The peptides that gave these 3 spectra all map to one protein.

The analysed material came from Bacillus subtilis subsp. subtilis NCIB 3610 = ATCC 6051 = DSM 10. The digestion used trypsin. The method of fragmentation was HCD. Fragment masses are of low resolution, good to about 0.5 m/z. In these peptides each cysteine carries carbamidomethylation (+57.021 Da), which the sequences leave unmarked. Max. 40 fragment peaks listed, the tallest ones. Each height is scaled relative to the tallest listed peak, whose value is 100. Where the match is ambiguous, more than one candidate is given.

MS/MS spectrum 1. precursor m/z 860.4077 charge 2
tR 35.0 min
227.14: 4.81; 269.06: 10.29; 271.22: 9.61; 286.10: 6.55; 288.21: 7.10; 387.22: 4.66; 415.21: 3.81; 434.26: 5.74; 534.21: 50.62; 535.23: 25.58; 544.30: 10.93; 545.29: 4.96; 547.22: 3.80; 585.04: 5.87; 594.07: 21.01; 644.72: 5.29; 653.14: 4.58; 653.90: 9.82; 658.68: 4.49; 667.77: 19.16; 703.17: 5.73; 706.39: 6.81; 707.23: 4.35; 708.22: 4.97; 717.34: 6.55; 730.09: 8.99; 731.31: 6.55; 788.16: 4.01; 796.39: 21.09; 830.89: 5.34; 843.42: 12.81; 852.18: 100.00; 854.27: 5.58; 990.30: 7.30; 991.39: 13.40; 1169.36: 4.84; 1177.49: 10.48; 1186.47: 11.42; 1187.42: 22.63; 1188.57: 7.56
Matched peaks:
269.06 b2-NH3
271.22 y2-NH3
286.10 b2
288.21 y2
415.21 b3
534.21 y4
544.30 b4
545.29 b4 isotope
594.07 b10²⁺
706.39 y6
730.09 b6
990.30 y8
1169.36 b10-NH3
1186.47 b10
Top hit: EREEGEHFGDFVIR (confidence 0.99)

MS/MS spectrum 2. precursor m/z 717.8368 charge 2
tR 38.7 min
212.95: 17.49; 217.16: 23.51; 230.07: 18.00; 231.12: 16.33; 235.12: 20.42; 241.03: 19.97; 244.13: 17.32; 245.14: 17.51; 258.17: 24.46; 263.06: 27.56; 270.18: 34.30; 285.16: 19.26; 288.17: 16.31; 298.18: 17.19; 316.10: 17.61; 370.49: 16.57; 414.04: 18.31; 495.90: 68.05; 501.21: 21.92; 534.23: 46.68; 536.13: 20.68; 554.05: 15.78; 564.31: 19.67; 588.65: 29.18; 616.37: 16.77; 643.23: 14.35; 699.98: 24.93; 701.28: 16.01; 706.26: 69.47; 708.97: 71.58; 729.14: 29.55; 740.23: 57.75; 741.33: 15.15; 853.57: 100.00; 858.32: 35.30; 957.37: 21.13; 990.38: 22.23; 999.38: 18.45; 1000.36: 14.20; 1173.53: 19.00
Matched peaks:
241.03 b2-H2O
270.18 y2-H2O
288.17 y2
316.10 b3
495.90 y8²⁺
534.23 y4
554.05 a5
588.65 y10²⁺
706.26 y6
708.97 prec-H2O²⁺
729.14 b6
853.57 y7
990.38 y8
Top hit: EEGEHFGDFVIR (confidence 0.99)

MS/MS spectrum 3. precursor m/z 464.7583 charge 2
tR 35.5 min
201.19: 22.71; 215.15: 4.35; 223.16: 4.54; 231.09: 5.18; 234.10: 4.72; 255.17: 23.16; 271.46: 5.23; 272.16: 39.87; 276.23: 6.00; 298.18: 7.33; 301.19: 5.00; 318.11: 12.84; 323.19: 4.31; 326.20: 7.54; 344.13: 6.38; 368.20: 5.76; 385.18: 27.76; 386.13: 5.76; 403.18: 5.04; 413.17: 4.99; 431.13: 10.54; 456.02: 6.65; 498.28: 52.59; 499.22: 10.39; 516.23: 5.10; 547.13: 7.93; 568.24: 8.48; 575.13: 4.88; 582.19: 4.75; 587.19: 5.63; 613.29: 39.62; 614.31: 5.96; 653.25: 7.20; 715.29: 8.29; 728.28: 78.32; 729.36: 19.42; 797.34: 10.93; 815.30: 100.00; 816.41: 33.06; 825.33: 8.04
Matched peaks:
201.19 b2
255.17 y2-NH3
272.16 y2
368.20 y3-NH3
385.18 y3
386.13 y3 isotope
403.18 a4
413.17 b4-H2O
431.13 b4
498.28 y4
499.22 y4 isotope
516.23 a5
613.29 y5
614.31 y5 isotope
728.28 y6
729.36 y6 isotope
797.34 y7-H2O
815.30 y7
816.41 y7 isotope
Top hit: LSDDLLPR (confidence 0.99)

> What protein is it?
Sulfite reductase [NADPH] hemoprotein beta-component (cysI, O32213).

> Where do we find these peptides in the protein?
LSDDLLPR (174-181), EREEGEHFGDFVIR (543-556), EEGEHFGDFVIR (545-556).

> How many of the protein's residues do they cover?
22 of 571 residues covered (4%).